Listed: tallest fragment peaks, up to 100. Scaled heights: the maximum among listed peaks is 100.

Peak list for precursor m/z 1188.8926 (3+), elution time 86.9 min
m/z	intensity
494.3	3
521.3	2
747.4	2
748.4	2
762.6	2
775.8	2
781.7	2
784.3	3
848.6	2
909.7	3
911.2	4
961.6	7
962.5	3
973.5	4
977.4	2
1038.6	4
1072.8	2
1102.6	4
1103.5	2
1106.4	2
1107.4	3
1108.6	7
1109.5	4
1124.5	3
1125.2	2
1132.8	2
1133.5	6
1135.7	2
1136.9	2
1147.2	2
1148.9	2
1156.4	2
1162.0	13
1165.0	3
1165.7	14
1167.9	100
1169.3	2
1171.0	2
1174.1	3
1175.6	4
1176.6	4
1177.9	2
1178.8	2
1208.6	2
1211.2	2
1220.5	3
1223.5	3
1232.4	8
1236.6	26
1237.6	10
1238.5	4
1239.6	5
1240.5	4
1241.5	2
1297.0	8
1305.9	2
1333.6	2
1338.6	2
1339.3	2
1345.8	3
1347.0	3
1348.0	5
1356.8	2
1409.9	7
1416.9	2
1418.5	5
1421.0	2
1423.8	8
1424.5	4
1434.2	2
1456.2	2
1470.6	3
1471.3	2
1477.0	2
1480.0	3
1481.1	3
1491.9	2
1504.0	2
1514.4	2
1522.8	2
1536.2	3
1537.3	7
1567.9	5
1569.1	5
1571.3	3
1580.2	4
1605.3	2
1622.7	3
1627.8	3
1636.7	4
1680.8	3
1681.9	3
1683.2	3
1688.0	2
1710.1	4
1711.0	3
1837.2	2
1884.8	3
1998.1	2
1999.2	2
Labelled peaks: 494.3 -> y4; 973.5 -> y8; 1102.6 -> y9; 1239.6 -> y10; 1884.8 -> y17; 1522.8 -> y27 2+; 521.3 -> b3; 747.4 -> b5; 848.6 -> b6; 961.6 -> b7; 1108.6 -> b8; 1236.6 -> b9; 1333.6 -> b10; 1232.4 -> b21 2+; 1297.0 -> b22 2+; 962.5 -> b7 13C; 1103.5 -> y9 13C; 1109.5 -> b8 13C; 1237.6 -> b9 13C; 1240.5 -> y10 13C
Suggested sequence: (cam)-FRC(cam)PETLFQPSFIGMESAGIHETTYNSIM(ox)K
P(correct): 60%
Other possibilities: FRC(cam)PE(cam)TLFQPSFIGMESAGIHETTYNSIM(ox)K (prob. 5%)
The fragments leave the site open.
Precursor neutral mass: 3563.656 Da

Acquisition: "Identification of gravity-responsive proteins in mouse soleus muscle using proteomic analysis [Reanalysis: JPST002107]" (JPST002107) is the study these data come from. Species of origin: Mus musculus. Sample conditions: strain: C57BL/6J; material: soleus muscle; treatment: hypergravity. The digestion used trypsin. The mass spectrometer used for acquisition was LTQ Orbitrap Elite. Fragment m/z values are accurate only to about 0.5.